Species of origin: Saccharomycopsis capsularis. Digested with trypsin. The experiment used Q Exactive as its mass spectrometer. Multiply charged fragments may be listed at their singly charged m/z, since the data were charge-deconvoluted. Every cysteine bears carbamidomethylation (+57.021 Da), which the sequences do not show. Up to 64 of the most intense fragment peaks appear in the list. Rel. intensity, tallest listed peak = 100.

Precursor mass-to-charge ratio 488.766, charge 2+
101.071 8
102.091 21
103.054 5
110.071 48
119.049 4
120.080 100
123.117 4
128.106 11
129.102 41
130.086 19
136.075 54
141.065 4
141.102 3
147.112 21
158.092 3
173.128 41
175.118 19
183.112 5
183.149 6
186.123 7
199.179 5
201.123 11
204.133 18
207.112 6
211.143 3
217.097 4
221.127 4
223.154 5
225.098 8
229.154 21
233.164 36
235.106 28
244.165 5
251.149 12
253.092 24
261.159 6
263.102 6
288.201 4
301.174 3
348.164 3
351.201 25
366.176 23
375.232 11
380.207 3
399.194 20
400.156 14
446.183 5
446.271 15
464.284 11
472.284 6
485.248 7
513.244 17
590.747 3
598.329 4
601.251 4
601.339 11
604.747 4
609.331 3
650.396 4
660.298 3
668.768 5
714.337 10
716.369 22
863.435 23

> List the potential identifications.
LFDHLFGK (99%)

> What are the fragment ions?
  120.08 F immonium
  110.07 H immonium
  129.10 y1-H2O
  233.16 a2
  235.11 int FD-CO
  351.20 y3
  253.09 int DH
  366.18 int DHL
  863.44 y7
  716.37 y6
  147.11 y1
  130.09 y1-NH3
  204.13 y2
  513.24 b4
  446.27 y4-H2O
  400.16 int FDH
  251.15 int HL
  464.28 y4
  601.34 y5
  225.10 int DH-CO
  485.25 a4
  186.12 y2-H2O
  263.10 int FD
  261.16 b2
  223.15 int HL-CO
  301.17 y5^2

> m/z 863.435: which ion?
The m/z 863.435 peak is y7, meaning the last 7 residues (FDHLFGK), charge 1+.

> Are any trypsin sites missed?
Count: 0.

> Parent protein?
Uncharacterized protein (DASC09_027600, A0AAV5QM70, Saccharomycopsis crataegensis), residues 316 to 323.